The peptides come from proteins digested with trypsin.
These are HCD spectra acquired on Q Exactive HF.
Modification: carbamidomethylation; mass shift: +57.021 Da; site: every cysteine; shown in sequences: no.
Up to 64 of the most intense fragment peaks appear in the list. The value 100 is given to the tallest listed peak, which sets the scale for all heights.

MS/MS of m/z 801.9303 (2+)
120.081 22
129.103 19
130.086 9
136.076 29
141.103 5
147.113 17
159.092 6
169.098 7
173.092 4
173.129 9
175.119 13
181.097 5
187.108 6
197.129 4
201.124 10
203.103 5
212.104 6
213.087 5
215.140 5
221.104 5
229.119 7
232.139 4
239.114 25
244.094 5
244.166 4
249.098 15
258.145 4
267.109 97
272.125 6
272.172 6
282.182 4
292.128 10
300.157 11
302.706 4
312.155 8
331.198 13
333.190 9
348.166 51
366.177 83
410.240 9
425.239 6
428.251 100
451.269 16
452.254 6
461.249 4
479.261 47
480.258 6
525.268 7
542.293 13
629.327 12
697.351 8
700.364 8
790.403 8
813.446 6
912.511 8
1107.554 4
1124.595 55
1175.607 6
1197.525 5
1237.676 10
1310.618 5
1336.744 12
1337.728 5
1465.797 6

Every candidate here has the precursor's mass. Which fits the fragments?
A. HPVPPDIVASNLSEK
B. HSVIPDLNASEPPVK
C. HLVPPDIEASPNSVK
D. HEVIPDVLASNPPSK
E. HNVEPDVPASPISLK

Answer: D

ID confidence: 0.99
Interpreted peaks:
| m/z | ion |
|---|---|
| 147.113 | y1+ |
| 331.198 | y3+ |
| 428.251 | y4+ |
| 542.293 | y5+ |
| 629.327 | y6+ |
| 700.364 | y7+ |
| 813.446 | y8+ |
| 912.511 | y9+ |
| 1124.595 | y11+ |
| 1237.676 | y12+ |
| 1336.744 | y13+ |
| 1465.797 | y14+ |
| 267.109 | b2+ |
| 366.177 | b3+ |
| 479.261 | b4+ |
| 790.403 | b7+ |
| 452.254 | b8++ |
| 1175.607 | b11+ |
| 129.103 | y1-H2O+ |
| 130.086 | y1-NH3+ |
| 410.240 | y4-H2O+ |
| 525.268 | y5-NH3+ |
| 249.098 | b2-H2O+ |
| 348.166 | b3-H2O+ |
| 461.249 | b4-H2O+ |
| 239.114 | a2+ |
| 451.269 | a4+ |
| 201.124 | int EV-CO |
| 212.104 | int NP |
| 213.087 | int PD |
| 229.119 | int EV |
| 312.155 | int PDV |
| 425.239 | int VIPD |